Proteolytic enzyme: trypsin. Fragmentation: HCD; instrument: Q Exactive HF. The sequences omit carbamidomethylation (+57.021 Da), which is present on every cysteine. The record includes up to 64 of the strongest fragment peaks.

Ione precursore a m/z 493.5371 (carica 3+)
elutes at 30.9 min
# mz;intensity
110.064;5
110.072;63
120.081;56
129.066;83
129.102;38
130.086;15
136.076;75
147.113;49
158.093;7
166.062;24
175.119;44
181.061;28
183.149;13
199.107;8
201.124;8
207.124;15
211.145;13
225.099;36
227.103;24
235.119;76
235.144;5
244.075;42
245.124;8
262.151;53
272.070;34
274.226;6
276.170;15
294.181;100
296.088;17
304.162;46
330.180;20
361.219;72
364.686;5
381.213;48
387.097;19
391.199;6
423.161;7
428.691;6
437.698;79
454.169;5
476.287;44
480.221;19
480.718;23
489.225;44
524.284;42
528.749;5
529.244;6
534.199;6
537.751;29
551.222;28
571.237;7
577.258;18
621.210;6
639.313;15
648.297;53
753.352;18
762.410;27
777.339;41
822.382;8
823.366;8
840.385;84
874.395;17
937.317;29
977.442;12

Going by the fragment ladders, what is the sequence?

The precursor's neutral mass is 1477.589 Da, given m/z 493.5371 and charge 3+.

Reading the y ions from the C-terminus, with water plus a proton (19.018) as the start:
y1 175.119: +156.101 = R
y2 262.151: +87.032 = S
y3 361.219: +99.068 = V
y4 524.284: +163.065 = Y
y5 639.313: +115.029 = D
y6 753.352: +114.039 = N
y7 840.385: +87.033 = S
y8 977.442: +137.057 = H
Remainder from the last y ion to MH+: 501.15 = an unread stretch

These singly charged ions give only part of the sequence: <gap 501.15>HSNDYVSR.

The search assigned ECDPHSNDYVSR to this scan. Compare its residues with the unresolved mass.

EC[Carbamidomethyl]DP weighs 501.153, for the gap of 501.15.
The peptide's calculated mass is 1477.589 Da.

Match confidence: confident, 99%
Explained peaks:
840.385,y7
136.076,immonium Y
361.219,y3
110.072,immonium H
262.151,y2
489.225,y8^2
175.119,y1
524.284,y4
272.070,b2-H2O
937.317,b8-H2O
537.751,y9^2
551.222,internal PHSND
480.718,y8-H2O^2 isotope
480.221,y8-H2O^2
387.097,b3-H2O
753.352,y6
639.313,y5
977.442,y8
245.124,y2-NH3
158.093,y1-NH3
621.210,b5-H2O
454.169,internal HSND
528.749,y9-H2O^2
Probably mixed in: LPEAGTDER (2+, m/z 494.24): b2 211.145, y2 304.162, y5 577.258, y6 648.297, y7 777.339, y8 874.395